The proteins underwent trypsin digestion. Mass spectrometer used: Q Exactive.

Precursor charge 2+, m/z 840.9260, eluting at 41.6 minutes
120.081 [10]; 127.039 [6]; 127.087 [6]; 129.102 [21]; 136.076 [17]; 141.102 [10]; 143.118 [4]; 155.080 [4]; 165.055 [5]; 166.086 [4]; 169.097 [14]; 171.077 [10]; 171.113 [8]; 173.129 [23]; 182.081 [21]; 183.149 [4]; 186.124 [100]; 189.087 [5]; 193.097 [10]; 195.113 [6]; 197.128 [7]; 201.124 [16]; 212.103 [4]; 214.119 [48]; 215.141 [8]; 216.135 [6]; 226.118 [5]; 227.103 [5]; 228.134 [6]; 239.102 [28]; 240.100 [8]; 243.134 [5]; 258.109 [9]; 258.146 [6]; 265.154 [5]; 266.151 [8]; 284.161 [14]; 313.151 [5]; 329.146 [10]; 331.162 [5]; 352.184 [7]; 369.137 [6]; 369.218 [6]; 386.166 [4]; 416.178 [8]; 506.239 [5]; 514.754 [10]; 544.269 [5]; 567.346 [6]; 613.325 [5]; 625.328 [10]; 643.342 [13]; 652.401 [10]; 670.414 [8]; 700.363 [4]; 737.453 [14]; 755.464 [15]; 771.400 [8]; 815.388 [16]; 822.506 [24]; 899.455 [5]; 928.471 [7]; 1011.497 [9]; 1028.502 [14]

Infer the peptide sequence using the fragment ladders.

A precursor at m/z 840.9260 with charge 2+ means a neutral mass of 1679.837 Da.

y ions, from the C-terminus, starting at water plus a proton (19.018):
y1 182.081: +163.063 = Y
y2 239.102: +57.021 = G
y3 352.184: +113.082 = L/I
Going from the last y ion to the whole peptide (MH+): 1328.66 = a gap, not read here

b series | from N-terminus | start H+ (1.007):
b2 214.119: +213.112 = a gap that fits G + R, or N + V (order open)
b3 329.146: +115.027 = D
b4 416.178: +87.032 = S
b5 544.269: +128.091 = K
b6 643.342: +99.073 = V
b7 771.400: +128.058 = Q
b8 899.455: +128.055 = Q
b9 1028.502: +129.047 = E

From b 1028.502, y 352.184 and the neutral mass: 301.17 = a gap, not read here

From these steps alone: <gap 213.112>DSKVQQE<gap 301.17>LGY. Mass does not tell L from I, so L stands for either.

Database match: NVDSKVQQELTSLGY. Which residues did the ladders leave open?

213.112 = NV (calculated 213.111)
301.17 = LTS (calculated 301.164)
Whole peptide: calculated 1679.837 Da, measured 1679.837.

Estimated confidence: 0.99
Peak identities:
136.076 immonium Y
143.118 internal-LG-CO
171.077 internal-TS-H2O
171.113 internal-LG
173.129 internal-SL-CO
182.081 y1
186.124 a2
189.087 internal-TS
197.128 internal-LT-H2O
201.124 internal-SL
214.119 b2
215.141 internal-LT
216.135 internal-SK
228.134 internal-VQ
239.102 y2
240.100 internal-QE-H2O
243.134 internal-EL
258.109 internal-QE
258.146 internal-SLG
313.151 internal-DSK-H2O
329.146 b3
331.162 internal-DSK
352.184 y3
386.166 internal-QQE
416.178 b4
506.239 b9-NH3 2+
514.754 b9 2+
544.269 b5
625.328 b6-H2O
643.342 b6
771.400 b7
899.455 b8
1028.502 b9